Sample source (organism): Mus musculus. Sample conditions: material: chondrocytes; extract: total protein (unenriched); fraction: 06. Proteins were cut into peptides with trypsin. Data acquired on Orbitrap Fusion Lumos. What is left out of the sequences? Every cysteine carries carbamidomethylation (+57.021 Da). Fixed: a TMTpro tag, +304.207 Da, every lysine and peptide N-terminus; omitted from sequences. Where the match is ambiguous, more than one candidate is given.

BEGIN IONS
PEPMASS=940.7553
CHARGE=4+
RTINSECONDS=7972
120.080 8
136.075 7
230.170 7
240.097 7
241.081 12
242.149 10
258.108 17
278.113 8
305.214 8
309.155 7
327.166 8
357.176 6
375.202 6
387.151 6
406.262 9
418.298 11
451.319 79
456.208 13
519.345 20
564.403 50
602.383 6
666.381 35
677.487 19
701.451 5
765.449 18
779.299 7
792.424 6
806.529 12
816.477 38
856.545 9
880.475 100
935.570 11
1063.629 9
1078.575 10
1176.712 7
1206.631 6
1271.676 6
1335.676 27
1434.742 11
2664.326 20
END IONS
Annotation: 451.32 -> y1 | 564.40 -> y2 | 677.49 -> y3 | 806.53 -> y4 | 935.57 -> y5 | 1063.63 -> y6 | 1176.71 -> y7 | 406.26 -> b1 | 519.35 -> b2 | 666.38 -> b3 | 765.45 -> b4 | 880.48 -> b5 | 1078.58 -> b7 | 1206.63 -> b8 | 1335.68 -> b9 | 1434.74 -> b10 | 602.38 -> b3-CH4SO | 701.45 -> b4-CH4SO | 816.48 -> b5-CH4SO | 1271.68 -> b9-CH4SO | 240.10 -> internal QE-H2O | 242.15 -> internal LQ | 258.11 -> internal QE | 278.11 -> internal NY | 309.16 -> internal PTQ-H2O | 327.17 -> internal PTQ | 357.18 -> internal QEV | 375.20 -> internal NFL | 387.15 -> internal QEE | 456.21 -> internal PTQE | 120.08 -> Imm-F | 136.08 -> Imm-Y | 305.21 -> cleaved tag
Leading candidate: TLM[Oxidation]VDPTQEVQENYNFLLQLQEELLK - 0.99
Matched intensity: 89%
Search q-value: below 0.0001
Precursor neutral mass: 3758.992 Da
Residues the ladder does not order: P6-T7, Q11-Q19